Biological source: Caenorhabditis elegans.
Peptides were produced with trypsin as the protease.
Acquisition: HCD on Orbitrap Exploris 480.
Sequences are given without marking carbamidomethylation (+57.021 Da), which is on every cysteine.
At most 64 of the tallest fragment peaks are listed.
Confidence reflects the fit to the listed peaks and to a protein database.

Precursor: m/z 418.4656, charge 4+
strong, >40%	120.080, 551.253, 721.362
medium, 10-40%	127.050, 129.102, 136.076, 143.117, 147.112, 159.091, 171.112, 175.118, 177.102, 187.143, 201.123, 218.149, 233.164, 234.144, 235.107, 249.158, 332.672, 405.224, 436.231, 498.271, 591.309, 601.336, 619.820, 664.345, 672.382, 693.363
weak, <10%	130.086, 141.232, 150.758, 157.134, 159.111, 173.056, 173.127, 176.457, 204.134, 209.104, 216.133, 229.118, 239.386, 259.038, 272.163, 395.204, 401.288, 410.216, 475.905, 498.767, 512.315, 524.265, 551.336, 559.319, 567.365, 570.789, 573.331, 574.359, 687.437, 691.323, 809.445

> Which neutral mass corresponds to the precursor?
1669.833 Da, obtained as 4 × (m/z − 1.00728).

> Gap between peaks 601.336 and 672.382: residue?
The spacing of 71.046 matches alanine (A), whose residue mass is 71.037.

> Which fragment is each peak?
175.118 → y1
601.336 → y5
672.382 → y6
809.445 → y7
405.224 → y7++
498.271 → y9++
591.309 → y10++
619.820 → y11++
693.363 → y12++
171.112 → b2
143.117 → a2
395.204 → int. SVHA
120.080 → imm F
159.091 → imm W

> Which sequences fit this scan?
#1 IGDFGWSVHAPSNKR | high, 99%

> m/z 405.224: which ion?
Ion y7++ is the peak at m/z 405.224: the last 7 residues (HAPSNKR), charge 2+.